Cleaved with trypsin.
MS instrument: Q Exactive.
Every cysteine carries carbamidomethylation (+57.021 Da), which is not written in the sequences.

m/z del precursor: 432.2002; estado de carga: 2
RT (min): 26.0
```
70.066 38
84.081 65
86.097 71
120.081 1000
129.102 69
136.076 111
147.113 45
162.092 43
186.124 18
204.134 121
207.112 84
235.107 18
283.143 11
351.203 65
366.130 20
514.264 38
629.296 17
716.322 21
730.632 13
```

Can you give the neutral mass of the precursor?
Result 862.386 Da; calc: (m/z − 1.00728) × 2.

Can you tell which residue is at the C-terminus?
Lysine (K)

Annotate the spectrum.
147.113 → y1 +K
204.134 → y2 +G
351.203 → y3 +F
514.264 → y4 +Y
629.296 → y5 +D
716.322 → y6 +S
235.107 → b2 +FS
129.102 → y1-18
186.124 → y2-18
207.112 → a2
366.130 → SDY internal
84.081 → imm K-17
120.081 → imm F
136.076 → imm Y

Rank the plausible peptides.
FSDYFGK
ID confidence: 99%

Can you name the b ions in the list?
b2.

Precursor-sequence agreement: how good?
m/z calculated: 432.2003. Resulting error: -0.3 ppm.

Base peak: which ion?
The annotation at m/z 120.081 is imm F, which stands for the immonium ion of phenylalanine.

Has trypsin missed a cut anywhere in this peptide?
No, none.